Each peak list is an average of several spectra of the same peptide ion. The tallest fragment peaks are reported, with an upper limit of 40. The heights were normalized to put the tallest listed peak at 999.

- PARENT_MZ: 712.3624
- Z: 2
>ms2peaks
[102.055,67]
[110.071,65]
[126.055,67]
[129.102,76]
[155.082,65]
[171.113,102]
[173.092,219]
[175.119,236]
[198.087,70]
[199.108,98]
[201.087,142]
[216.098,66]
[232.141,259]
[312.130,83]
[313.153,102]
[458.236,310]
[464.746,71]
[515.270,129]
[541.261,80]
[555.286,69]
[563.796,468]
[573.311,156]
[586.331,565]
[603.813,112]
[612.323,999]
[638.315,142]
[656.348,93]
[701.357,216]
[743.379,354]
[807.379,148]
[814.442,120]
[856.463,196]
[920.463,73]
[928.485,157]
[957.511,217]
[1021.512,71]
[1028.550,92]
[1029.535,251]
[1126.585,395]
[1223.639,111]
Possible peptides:
1) AEPPTNLDKPEGR: 99%
PTMs: none; Share of listed intensity explained: 76%; Bond coverage: 10 of 12; Source protein: Bifunctional polyhydroxybutyrate synthase / ABC transporter periplasmic binding protein (ydcS, P76108); Organism: Escherichia coli; Order not shown by the fragments: A1-E2, P10-E11
Identified fragments: immonium E (102.055) | int(PT-CO) (171.113) | a2 (173.092) | y1 (175.119) | int(TN-H2O) (198.087) | int(PT) (199.108) | b2 (201.087) | int(TN) (216.098) | y2 (232.141) | int(PTN) (313.153) | y4 (458.236) | y8^2 (464.746) | y9^2 (515.270) | int(PTNLD) (541.261) | y10-NH3^2 (555.286) | y10^2 (563.796) | y5 (586.331) | y11-NH3^2 (603.813) | y11^2 (612.323) | int(PPTNLD) (638.315) | y6 (701.357) | y7 (814.442) | y8 (928.485) | y9 (1029.535) | y10 (1126.585) | y11 (1223.639)

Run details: Derived from Escherichia coli. The fragments were produced by HCD.